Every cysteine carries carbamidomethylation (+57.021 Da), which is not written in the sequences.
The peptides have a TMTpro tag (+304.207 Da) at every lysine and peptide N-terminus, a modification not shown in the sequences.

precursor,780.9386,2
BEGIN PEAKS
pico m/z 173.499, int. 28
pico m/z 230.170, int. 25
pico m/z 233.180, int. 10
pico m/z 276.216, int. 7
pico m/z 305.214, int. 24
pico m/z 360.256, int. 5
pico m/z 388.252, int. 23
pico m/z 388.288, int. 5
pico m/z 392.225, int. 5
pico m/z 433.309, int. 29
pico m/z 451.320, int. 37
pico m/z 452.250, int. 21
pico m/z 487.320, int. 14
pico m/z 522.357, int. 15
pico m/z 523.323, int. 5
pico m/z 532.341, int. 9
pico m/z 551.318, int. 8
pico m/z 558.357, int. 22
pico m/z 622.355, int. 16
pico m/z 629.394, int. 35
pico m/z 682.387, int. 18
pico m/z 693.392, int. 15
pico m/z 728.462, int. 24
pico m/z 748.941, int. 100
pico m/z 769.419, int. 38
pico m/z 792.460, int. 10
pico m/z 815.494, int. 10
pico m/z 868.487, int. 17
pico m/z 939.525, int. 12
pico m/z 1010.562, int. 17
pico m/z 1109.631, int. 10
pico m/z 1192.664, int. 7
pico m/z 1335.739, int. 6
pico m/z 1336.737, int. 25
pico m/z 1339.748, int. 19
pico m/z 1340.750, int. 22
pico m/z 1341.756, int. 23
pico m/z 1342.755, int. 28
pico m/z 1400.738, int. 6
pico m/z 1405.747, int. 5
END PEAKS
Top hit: M(ox)VAAVSCAK (99%)
Molecular formula: C54[13C]14H119N13[15N]4O19S2 | Calculated monoisotopic mass: 1559.8661 Da | Mass error: -2.2 ppm | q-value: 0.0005 | Protein: Methylcrotonoyl-CoA carboxylase beta chain, mitochondrial (Mccc2, Q5XIT9) | Measured neutral mass: 1559.863 Da
Peak identities: {"748.941": "parent-CH4SO^2+", "769.419": "y4", "451.320": "y1", "629.394": "b4-CH4SO", "433.309": "y1-H2O", "728.462": "b5-CH4SO", "305.214": "tag ion", "558.357": "b3-CH4SO", "452.250": "b1", "682.387": "y3", "1010.562": "y7", "868.487": "y5", "622.355": "b3", "693.392": "b4", "522.357": "y2", "487.320": "b2-CH4SO", "939.525": "y6", "815.494": "b6-CH4SO", "792.460": "b5", "1109.631": "y8", "551.318": "b2", "523.323": "a2"}

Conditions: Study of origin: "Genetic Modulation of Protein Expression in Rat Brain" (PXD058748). The sample was prepared from Rattus norvegicus. Digestion protease: trypsin. Acquisition details: instrument Orbitrap Fusion, fragmentation HCD.